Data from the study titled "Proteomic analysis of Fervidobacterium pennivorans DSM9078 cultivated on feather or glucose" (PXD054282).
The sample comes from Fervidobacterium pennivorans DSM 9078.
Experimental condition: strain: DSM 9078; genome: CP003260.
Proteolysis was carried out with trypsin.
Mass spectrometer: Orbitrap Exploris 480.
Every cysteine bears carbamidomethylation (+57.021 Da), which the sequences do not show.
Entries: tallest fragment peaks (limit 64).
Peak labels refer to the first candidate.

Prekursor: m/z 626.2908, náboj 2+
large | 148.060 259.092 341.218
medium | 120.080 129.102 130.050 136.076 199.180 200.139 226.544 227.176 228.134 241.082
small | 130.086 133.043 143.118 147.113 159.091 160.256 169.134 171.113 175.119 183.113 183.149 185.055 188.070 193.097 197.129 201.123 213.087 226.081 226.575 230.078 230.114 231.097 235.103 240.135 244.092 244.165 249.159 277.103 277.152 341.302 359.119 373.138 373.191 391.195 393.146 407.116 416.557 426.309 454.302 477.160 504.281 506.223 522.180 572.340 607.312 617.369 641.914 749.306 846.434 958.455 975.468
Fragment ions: 130.050 y1-H2O; 136.076 immonium Y; 148.060 y1; 199.180 a2; 200.139 int(LN-CO); 226.081 int(NE-H2O); 227.176 b2; 228.134 int(LN); 230.078 int(DN); 244.092 int(NE); 249.159 int(IY-CO); 259.092 y2-H2O; 277.103 y2; 277.152 int(IY); 341.218 b3; 359.119 int(DNE); 373.138 int(NEE); 391.195 int(NIY); 426.309 a4; 454.302 b4; 504.281 int(LNIY); 506.223 int(NIYD); 522.180 int(YDNE); 617.369 b5; 846.434 b7; 958.455 b8-NH3; 975.468 b8
Suggested sequence: ILNIYDNEEE
Match confidence: confident, 99%
Modifications: none; Molecular formula: C54H82N12O22; Monoisotopic mass: 1250.5667 Da; Error: +0.3 ppm; Matched intensity: 65%; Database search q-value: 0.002; Protein's organism: Fervidobacterium pennivorans; Precursor neutral mass: 1250.567 Da; Order taken from the database: D6-N7